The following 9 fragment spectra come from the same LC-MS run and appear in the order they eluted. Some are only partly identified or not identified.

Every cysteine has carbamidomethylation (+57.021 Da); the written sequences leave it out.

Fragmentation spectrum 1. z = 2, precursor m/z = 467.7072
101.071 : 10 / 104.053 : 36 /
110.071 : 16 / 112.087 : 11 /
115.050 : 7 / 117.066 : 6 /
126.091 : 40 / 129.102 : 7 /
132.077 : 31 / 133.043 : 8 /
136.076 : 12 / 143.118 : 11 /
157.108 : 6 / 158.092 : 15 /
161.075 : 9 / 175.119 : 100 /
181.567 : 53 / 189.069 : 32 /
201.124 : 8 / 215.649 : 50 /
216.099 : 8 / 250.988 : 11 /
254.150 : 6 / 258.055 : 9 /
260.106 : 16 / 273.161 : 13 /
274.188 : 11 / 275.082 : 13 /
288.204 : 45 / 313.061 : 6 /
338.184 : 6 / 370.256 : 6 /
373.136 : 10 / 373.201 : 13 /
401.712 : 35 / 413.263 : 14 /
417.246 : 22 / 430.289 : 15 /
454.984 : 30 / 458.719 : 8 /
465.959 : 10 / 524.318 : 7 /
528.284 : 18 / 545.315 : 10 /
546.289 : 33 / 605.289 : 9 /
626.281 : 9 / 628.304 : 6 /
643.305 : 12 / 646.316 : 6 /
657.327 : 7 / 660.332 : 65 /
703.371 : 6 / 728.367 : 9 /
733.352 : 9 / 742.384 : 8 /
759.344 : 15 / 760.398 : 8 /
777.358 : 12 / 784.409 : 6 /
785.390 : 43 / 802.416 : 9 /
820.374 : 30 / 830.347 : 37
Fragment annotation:
y1: 175.12
y5: 660.33
y2: 288.20
y4: 546.29
y3: 417.25
y4-18: 528.28
y1-17: 158.09
b2: 275.08
y5-17: 643.31
imm. R-17: 112.09
int(NEE): 373.14
b2-17: 258.06
imm. C(cam): 133.04
y1-18: 157.11
Proposed sequence: NCNEELR [almost certain]
Monoisotopic mass: 933.3974 Da; Mass error: +2.6 ppm; Observed mass: 933.400 Da; Order taken from the database: N1-C2

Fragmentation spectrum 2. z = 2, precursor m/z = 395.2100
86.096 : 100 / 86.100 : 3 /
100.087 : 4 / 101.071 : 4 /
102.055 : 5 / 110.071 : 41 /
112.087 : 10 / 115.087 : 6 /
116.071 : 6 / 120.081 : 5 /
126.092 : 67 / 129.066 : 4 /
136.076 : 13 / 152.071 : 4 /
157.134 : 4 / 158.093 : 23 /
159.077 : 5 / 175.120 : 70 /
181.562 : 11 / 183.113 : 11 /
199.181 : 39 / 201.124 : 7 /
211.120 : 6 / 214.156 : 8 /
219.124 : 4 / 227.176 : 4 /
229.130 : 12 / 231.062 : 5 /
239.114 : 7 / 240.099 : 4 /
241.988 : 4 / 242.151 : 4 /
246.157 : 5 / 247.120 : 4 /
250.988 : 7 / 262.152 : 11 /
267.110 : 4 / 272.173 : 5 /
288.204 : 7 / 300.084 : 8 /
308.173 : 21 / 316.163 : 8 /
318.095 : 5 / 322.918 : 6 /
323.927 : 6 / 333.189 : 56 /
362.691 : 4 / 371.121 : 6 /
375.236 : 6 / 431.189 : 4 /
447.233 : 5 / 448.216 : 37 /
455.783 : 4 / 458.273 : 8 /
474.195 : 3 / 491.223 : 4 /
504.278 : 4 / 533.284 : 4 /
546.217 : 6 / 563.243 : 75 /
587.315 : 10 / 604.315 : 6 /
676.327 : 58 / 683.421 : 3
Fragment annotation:
imm. L/I: 86.10
y5: 563.24
y1: 175.12
y6: 676.33
y3: 333.19
a2: 199.18
y4: 448.22
y1-17: 158.09
y2-17: 229.13
imm. R-17: 112.09
int(DDS-18): 300.08
y3-17: 316.16
y5-17: 546.22
int(DDS): 318.10
int(DD): 231.06
int(SA): 159.08
y2: 246.16
y4-17: 431.19
b2: 227.18
Proposed sequence: ILDDSAR [almost certain]
Monoisotopic mass: 788.4028 Da; Mass error: +3.3 ppm; Observed mass: 788.405 Da; Order taken from the database: none

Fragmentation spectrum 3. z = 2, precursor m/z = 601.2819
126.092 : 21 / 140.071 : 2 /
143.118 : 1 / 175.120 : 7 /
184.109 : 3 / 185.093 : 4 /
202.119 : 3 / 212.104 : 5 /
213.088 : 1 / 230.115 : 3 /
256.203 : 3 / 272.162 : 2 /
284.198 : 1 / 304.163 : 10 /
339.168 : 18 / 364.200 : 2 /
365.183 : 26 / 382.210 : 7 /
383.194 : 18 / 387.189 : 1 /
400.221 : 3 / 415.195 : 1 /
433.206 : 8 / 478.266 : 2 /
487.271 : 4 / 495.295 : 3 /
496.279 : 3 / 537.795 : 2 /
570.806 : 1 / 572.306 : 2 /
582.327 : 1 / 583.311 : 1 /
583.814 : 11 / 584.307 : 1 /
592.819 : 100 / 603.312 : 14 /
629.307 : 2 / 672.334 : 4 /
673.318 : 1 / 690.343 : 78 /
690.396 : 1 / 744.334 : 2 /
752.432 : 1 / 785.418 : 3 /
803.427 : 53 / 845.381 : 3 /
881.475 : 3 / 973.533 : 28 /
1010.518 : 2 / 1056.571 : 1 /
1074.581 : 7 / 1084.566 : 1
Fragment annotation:
imm. K(ac)-17: 126.09
b3-18: 339.17
y1: 175.12
y6: 845.38
y5: 744.33
y4: 629.31
imm. K(ac): 143.12
Proposed sequence: EGK(+42.01)TDYYQR [highly likely]
Monoisotopic mass: 1200.5411 Da; Mass error: +6.8 ppm; Observed mass: 1200.549 Da; Order taken from the database: E1-K3, Y6-Q8

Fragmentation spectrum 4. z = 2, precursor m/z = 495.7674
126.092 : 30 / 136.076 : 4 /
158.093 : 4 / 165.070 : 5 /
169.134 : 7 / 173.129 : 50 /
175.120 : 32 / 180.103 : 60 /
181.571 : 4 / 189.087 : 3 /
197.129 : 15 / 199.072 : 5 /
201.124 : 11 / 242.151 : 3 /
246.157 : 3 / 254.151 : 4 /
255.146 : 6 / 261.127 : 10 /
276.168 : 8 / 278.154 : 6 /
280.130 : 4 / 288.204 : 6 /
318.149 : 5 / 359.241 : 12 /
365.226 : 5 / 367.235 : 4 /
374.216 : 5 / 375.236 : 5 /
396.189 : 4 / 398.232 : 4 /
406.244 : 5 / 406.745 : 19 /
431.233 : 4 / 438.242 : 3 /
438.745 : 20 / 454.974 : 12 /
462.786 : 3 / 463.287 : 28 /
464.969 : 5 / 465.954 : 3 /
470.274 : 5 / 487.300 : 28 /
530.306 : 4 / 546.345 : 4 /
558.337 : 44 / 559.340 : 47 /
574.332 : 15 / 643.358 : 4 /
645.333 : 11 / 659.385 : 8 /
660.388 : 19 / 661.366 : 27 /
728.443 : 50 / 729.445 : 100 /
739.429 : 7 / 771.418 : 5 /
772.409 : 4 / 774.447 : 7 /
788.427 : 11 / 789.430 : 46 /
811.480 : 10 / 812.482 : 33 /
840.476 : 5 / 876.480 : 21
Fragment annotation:
y1: 175.12
y4: 487.30
y6: 661.37
y5: 574.33
y7: 774.45
y3: 374.22
y4-17: 470.27
b2-18: 199.07
y1-17: 158.09
y6-18: 643.36
a2: 189.09
y2: 246.16
Proposed sequence: ESLSSLQAR [highly likely]
Monoisotopic mass: 989.5142 Da; Mass error: +6.1 ppm; Observed mass: 989.520 Da; Order taken from the database: E1-S2

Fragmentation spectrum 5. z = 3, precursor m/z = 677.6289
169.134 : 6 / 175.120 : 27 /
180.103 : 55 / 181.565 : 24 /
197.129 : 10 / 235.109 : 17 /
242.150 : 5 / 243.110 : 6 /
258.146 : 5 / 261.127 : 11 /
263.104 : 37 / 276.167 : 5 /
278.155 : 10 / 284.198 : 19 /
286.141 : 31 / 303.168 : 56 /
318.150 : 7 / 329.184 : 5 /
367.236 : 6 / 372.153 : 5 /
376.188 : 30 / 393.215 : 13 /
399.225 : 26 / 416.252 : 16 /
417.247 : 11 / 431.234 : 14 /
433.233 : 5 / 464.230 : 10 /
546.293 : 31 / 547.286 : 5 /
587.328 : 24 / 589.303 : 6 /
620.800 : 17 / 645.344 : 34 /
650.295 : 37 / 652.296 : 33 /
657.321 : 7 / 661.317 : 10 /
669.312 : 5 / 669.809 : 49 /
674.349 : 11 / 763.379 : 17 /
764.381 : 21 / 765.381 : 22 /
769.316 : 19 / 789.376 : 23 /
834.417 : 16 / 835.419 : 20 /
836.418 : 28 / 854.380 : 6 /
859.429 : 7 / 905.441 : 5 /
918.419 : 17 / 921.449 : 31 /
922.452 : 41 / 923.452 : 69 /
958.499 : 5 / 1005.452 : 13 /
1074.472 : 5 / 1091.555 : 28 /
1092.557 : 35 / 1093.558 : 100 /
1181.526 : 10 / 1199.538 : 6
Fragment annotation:
y4: 546.29
y1: 175.12
y6: 789.38
y7: 918.42
y8: 1005.45
y5: 674.35
y3: 417.25
y5-17: 657.32
b3: 242.15
y9-18: 1074.47
Proposed sequence: AGITDYGNM(+15.99)SSEDQELER [highly likely]
Monoisotopic mass: 2029.8535 Da; Mass error: +5.6 ppm; Observed mass: 2029.865 Da; Order taken from the database: A1-I3, T4-S10, L16-E17

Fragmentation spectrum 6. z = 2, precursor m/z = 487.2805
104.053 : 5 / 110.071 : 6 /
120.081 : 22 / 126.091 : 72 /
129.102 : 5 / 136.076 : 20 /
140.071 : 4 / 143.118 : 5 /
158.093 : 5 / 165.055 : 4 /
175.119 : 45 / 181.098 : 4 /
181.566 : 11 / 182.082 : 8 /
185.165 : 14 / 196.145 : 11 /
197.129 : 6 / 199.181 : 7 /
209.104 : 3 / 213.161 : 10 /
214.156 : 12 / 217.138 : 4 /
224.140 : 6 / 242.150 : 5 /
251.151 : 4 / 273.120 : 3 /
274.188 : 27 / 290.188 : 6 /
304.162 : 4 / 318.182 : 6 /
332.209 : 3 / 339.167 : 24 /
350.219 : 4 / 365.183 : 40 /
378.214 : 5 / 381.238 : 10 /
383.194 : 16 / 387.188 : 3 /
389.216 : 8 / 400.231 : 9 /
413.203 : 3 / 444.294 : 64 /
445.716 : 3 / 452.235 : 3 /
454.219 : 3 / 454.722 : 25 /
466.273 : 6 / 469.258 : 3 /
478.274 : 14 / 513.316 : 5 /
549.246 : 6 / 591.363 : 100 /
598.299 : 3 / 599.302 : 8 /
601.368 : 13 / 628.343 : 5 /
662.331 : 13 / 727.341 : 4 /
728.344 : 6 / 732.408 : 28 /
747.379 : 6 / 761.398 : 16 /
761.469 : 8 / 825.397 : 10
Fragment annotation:
y1: 175.12
y6: 761.40
a2: 185.17
parent-18^2+: 478.27
y5: 662.33
b2: 213.16
y4: 549.25
imm. M: 104.05
y1-17: 158.09
y2-17: 273.12
Proposed sequence: VLVIQMDR [more likely than not]
Observed mass: 972.546 Da

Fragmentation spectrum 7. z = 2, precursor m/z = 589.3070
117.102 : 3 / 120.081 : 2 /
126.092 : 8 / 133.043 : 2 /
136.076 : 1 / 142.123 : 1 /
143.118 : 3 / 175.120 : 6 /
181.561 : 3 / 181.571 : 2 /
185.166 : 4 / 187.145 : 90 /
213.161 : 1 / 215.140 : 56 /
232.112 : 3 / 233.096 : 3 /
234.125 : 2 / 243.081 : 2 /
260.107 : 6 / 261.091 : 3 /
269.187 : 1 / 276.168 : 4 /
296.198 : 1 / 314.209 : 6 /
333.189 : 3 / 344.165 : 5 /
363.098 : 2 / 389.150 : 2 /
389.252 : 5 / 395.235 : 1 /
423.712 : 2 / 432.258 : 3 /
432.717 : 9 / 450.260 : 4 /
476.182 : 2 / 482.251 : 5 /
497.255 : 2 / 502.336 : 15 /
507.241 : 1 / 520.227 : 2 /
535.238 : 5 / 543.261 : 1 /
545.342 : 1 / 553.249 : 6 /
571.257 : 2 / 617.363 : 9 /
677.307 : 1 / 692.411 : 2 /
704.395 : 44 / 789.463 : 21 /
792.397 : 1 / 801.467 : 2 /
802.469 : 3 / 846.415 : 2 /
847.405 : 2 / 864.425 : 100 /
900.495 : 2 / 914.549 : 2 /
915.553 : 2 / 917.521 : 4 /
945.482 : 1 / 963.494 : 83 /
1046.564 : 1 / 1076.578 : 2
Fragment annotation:
y7: 789.46
y1: 175.12
y2: 276.17
y8-18^2+: 450.26
y8: 917.52
a2: 233.10
y3: 333.19
b2: 261.09
y4: 432.26
imm. F: 120.08
b2-18: 243.08
y6: 692.41
b3: 389.15
y8-17: 900.50
y5: 545.34
y7^2+: 395.24
y9: 1046.56
Proposed sequence: MEQPFLVGTR [highly likely]
Monoisotopic mass: 1176.5961 Da; Mass error: +2.8 ppm; Observed mass: 1176.599 Da; Order taken from the database: none

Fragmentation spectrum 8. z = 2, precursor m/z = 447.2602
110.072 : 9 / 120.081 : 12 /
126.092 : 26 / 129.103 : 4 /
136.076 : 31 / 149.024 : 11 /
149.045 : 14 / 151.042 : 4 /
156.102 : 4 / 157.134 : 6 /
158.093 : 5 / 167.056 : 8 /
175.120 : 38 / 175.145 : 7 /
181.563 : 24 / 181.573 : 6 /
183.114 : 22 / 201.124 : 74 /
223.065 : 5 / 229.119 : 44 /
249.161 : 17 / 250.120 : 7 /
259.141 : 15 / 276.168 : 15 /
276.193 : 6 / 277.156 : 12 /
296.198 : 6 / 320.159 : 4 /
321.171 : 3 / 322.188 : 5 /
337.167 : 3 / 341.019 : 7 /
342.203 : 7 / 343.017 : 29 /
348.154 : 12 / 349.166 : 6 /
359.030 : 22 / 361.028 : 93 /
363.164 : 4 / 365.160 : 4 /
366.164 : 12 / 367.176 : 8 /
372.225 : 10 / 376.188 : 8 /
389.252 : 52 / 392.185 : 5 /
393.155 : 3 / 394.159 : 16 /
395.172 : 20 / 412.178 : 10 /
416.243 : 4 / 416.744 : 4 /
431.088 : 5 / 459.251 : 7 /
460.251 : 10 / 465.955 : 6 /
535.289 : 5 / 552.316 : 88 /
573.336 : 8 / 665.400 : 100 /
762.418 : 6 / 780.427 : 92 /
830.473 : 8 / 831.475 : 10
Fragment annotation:
y5: 665.40
y6: 780.43
y4: 552.32
a2: 201.12
y3: 389.25
b2: 229.12
y1: 175.12
imm. Y: 136.08
int(LY-28): 249.16
y2-17: 259.14
y2: 276.17
int(LY): 277.16
y3-17: 372.23
b3: 342.20
y6-18: 762.42
y1-17: 158.09
int(DLY): 392.19
y4-17: 535.29
Proposed sequence: LDLYLTR [almost certain]
Monoisotopic mass: 892.5018 Da; Mass error: +4.5 ppm; Observed mass: 892.506 Da; Order taken from the database: none

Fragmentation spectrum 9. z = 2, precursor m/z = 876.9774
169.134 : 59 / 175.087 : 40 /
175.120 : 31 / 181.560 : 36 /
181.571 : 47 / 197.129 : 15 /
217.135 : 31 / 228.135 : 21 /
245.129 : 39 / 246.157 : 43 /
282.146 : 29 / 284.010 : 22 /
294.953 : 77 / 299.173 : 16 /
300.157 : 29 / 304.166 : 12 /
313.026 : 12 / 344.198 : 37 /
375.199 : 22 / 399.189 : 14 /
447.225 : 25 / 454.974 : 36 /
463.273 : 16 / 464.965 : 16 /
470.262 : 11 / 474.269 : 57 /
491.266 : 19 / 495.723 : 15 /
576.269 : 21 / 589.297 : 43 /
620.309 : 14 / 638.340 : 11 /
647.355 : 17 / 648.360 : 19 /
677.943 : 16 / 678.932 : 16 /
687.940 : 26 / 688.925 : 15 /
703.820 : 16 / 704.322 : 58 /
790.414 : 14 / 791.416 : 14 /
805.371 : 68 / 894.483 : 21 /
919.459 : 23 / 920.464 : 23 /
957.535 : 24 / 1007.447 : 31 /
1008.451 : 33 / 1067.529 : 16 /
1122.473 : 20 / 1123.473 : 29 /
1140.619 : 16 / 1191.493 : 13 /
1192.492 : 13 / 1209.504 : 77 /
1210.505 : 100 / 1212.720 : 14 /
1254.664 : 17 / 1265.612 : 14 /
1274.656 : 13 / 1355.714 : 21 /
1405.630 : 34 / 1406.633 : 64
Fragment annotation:
y1: 175.12
b3-17: 282.15
y7: 894.48
y11: 1355.71
y10: 1254.66
b3: 299.17
y9: 1140.62
Proposed sequence: LANVTNFVFNFPTLR [highly likely]
Monoisotopic mass: 1751.9359 Da; Mass error: +2.5 ppm; Observed mass: 1751.940 Da; Order taken from the database: L1-N3, F7-V8, F9-L14

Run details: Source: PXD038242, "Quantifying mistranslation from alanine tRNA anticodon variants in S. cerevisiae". Sample species: Saccharomyces cerevisiae. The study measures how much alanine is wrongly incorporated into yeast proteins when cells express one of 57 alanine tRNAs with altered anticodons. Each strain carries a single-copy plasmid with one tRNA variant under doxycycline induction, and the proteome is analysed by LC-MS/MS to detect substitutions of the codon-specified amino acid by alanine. Experimental condition: material: cells; medium: medium lacking leucine and uracil. Digest: trypsin. The instrument in this experiment was Orbitrap Eclipse; ions were fragmented by HCD.